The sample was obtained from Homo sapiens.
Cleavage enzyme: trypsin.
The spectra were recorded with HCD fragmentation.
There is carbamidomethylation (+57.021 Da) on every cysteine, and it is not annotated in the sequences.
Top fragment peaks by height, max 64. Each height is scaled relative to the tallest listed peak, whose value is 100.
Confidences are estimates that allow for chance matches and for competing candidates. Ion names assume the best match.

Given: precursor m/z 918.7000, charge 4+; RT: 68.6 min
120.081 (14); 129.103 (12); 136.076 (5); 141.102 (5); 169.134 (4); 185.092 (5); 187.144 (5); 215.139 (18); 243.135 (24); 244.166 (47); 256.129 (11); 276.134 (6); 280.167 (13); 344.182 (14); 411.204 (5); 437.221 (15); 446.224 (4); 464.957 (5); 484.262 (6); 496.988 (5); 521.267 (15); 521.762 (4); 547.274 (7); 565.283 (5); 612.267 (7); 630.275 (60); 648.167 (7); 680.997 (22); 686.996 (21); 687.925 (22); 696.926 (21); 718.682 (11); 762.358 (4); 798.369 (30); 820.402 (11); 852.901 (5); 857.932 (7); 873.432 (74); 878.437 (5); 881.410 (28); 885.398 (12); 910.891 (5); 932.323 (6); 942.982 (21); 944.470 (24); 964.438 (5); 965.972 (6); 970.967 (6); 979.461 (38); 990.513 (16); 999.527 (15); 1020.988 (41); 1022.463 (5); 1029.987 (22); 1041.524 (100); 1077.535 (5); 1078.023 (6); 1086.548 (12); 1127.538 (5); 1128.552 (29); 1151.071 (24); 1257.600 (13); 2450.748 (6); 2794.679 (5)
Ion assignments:
244.166 y2
446.224 y4
547.274 y5
873.432 y9
437.221 y9 2+
944.470 y10
1041.524 y11
521.267 y11 2+
1128.552 y12
1257.600 y13
852.901 b15 2+
881.410 b16 2+
979.461 b18 2+
1029.987 b19 2+
686.996 b19 3+
1086.548 b20 2+
1151.071 b21 2+
129.103 y1-H2O
970.967 b18-NH3 2+
1020.988 b19-H2O 2+
1077.535 b20-H2O 2+
1078.023 b20-NH3 2+
185.092 int(SP)
187.144 int(TI-CO)
215.139 int(TI)
243.135 int(IE)
256.129 int(SPA)
276.134 int(FGA)
344.182 int(TIE)
120.081 Imm-F
136.076 Imm-Y
Candidate: DGKFGAYMQVHIQNDGPVTIELESPAPGTATSDPK as its M+1 isotope
Chance of being right: 90%
Next best: none
Modifications: none; Formula: C160H248N42O55S; Monoisotopic mass: 3669.7621 Da; Matched intensity: 64%; Source protein: D-aminoacyl-tRNA deacylase 1 (DTD1, Q8TEA8); Location: 124-158; Measured neutral mass: 3670.771 Da (M+1 peak); Residues whose order the peaks leave open: D1-D15, P17-V18, P27-A30, S32-D33, P34-K35